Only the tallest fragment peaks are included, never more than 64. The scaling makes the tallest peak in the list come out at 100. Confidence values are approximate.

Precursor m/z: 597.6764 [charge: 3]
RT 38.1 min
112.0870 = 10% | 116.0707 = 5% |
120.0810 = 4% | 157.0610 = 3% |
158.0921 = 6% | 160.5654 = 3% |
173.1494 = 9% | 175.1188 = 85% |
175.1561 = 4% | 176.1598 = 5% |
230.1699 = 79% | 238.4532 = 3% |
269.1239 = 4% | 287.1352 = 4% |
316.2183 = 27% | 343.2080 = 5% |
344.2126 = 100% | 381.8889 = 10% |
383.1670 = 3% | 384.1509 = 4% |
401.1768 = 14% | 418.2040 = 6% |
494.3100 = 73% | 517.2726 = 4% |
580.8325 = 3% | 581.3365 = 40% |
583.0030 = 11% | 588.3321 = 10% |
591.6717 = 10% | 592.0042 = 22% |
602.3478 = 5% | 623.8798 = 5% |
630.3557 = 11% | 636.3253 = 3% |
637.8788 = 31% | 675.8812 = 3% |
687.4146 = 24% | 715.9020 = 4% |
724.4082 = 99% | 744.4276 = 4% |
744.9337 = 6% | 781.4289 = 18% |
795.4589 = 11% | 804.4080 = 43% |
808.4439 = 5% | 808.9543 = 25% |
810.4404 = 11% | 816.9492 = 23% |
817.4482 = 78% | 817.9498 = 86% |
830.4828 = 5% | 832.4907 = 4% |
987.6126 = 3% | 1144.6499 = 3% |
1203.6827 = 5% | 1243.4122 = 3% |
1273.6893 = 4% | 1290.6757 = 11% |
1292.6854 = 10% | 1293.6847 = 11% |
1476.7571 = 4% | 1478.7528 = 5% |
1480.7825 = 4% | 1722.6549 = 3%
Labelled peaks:
175.1188	y1 +R
418.2040	y3 +NE
517.2726	y4 +V
630.3557	y5 +L
987.6126	y6 +K(+229.16)
494.3100	y6++
1203.6827	y8 +TD
602.3478	y8++
675.8812	y9++ +F
724.4082	y10++ +P
344.2126	b1 +(+229.16)-N
588.3321	b3 +PF
804.4080	b5 +TD
581.3365	b6++ +K(+229.16)
637.8788	b7++ +L
687.4146	b8++ +V
744.4276	b9++ +N
808.9543	b10++ +E
158.0921	y1-NH3
287.1352	y2-NH3
401.1768	y3-NH3
316.2183	a1
591.6717	prec-H2O+++
592.0042	prec-NH3+++
112.0870	R-NH3 immonium
120.0810	F immonium
230.1699	tag ion
744.9337	b9++ isotope
Best match: (+229.16)-NPFTDK(+229.16)LVNER
Confidence in the match: 99%
Modifications: a TMT 6/10/11-plex tag on the N-terminus and a TMT 6/10/11-plex tag on K6 | Elemental formula: C74[13C]8H133N19[15N]2O23 | Share of listed intensity explained: 66% | Bond coverage: 9 of 10 | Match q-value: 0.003 | Neutral mass: 1790.007 Da | Residues whose order the peaks leave open: T4-D5

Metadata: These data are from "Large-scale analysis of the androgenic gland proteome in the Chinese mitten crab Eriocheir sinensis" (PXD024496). The sample was sourced from Eriocheir sinensis. Sample conditions: material: androgenic gland. enzyme=trypsin. Instrument: Q Exactive HF; fragmentation: HCD.